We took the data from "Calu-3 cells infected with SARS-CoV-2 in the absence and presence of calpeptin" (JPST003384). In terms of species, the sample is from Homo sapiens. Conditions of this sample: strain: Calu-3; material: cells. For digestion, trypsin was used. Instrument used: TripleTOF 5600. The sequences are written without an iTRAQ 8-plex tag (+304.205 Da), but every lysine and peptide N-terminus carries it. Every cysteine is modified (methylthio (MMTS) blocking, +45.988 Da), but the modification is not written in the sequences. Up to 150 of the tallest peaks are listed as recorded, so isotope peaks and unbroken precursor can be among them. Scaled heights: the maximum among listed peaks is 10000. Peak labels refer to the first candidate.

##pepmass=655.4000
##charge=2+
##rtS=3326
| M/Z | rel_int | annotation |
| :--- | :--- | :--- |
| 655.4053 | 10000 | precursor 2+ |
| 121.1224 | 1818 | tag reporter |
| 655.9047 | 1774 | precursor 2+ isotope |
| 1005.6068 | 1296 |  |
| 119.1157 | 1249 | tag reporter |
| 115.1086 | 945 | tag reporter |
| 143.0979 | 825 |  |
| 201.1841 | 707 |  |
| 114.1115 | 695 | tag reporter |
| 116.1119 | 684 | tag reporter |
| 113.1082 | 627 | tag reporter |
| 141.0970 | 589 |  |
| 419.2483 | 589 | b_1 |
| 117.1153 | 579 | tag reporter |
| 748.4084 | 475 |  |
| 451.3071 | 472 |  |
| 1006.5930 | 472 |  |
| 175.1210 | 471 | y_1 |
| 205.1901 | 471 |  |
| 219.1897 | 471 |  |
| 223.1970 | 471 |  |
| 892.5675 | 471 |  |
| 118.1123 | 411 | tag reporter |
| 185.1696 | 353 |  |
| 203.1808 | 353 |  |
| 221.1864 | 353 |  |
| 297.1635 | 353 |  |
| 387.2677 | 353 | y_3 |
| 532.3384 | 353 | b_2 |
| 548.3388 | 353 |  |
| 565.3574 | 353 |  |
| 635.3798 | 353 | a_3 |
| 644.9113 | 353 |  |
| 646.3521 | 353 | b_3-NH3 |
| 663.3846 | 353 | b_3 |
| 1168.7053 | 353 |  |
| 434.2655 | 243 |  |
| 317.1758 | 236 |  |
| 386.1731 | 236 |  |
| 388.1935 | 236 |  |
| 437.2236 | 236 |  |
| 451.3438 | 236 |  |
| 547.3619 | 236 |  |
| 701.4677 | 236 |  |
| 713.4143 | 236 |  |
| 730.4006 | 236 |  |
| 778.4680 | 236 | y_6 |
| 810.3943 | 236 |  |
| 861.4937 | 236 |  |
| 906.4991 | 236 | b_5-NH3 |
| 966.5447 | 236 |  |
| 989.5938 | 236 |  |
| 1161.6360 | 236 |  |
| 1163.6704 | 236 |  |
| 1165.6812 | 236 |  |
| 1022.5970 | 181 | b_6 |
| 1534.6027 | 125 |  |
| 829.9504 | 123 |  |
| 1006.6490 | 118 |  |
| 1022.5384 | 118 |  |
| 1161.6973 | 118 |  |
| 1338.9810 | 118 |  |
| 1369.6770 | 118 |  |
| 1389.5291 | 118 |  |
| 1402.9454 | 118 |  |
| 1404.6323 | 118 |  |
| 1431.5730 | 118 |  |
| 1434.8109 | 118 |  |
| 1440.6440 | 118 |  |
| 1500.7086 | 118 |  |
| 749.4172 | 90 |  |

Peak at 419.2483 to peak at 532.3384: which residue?
The distance between the peaks is 113.0901, which fits the residue mass of leucine or isoleucine (L/I), 113.0841.

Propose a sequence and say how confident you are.
NLMFLVLR
Estimated probability: 0.99

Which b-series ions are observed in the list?
b1, b2, b3 and b6.

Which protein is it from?
Asparagine--tRNA ligase, cytoplasmic (NARS1, O43776), residues 143 to 150.

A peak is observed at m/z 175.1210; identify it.
m/z 175.1210, ion y_1, the last residue (R), charge 1+.